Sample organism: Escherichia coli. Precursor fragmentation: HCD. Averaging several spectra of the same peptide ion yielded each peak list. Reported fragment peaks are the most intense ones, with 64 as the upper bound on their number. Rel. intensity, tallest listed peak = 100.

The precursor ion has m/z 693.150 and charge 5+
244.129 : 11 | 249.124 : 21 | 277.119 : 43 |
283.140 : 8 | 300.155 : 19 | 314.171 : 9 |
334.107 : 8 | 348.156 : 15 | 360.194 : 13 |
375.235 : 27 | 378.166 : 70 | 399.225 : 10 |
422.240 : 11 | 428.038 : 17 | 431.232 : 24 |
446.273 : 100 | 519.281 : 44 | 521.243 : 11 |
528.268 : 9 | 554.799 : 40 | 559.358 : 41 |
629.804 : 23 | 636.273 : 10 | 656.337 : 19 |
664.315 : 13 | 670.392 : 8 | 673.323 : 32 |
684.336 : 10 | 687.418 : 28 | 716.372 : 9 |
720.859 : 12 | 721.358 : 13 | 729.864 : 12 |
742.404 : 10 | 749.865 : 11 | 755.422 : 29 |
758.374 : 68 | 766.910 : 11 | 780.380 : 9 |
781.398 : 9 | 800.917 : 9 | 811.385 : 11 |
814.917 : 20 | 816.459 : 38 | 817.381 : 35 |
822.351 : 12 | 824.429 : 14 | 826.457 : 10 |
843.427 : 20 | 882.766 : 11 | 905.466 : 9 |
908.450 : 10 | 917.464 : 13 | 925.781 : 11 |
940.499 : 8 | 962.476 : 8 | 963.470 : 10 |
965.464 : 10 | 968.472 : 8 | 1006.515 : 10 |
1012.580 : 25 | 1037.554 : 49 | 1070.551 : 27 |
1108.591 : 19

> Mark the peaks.
375.235,y3 +SLR
446.273,y4 +A
559.358,y5 +I
687.418,y6 +Q
816.459,y7 +E
1012.580,y9 +PV
766.910,y14^2
824.429,y15^2 +D
917.464,y17^2 +GE
742.404,b6
905.466,b7 +Y
1006.515,b8 +T
629.804,b10^2 +HD
673.323,b11^2 +S
729.864,b12^2 +I
758.374,b13^2 +G
814.917,b14^2 +L
843.427,b15^2 +G
965.464,b17^2 +ED
882.766,b24^3
925.781,b25^3 +E
968.472,b26^3 +Q
670.392,y6-NH3
908.450,y17-H2O^2
664.315,b11-H2O^2
720.859,b12-H2O^2
721.358,b12-NH3^2
749.865,b13-NH3^2
300.155,internal LGE

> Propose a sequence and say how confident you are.
QRQVMVYTHDSIGLGEDGPTHQPVEQIASLR [99%]

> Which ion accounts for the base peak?
The ion y4 gives the peak at m/z 446.273; it corresponds to the last 4 residues (ASLR), charge 1+.

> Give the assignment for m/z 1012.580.
m/z 1012.580 is assigned as y9, that is, the last 9 residues (PVEQIASLR), charge 1+.